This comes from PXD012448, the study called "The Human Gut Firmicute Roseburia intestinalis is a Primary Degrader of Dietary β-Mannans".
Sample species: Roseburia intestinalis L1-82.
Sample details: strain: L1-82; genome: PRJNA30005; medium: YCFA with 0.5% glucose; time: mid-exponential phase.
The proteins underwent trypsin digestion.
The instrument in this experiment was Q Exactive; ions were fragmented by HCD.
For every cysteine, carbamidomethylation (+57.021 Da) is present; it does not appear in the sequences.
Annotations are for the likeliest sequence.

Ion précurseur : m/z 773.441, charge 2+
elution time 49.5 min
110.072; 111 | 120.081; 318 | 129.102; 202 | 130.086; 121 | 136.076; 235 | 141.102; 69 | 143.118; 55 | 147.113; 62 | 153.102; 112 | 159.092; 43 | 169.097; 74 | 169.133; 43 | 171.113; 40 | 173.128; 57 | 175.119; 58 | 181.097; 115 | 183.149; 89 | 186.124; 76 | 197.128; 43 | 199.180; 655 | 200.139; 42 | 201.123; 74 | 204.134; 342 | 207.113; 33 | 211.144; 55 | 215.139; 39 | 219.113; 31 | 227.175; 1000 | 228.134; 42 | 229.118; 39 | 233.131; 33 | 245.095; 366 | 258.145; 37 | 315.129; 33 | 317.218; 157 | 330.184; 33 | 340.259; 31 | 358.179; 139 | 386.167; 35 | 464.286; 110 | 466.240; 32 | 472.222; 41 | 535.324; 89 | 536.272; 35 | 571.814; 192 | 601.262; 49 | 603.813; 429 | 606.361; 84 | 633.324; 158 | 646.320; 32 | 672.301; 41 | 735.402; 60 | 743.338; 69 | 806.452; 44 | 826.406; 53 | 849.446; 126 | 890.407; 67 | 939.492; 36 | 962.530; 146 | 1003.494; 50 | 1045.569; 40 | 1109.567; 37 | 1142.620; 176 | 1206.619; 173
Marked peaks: none
Sequence: unknown
Observed mass: 1544.867 Da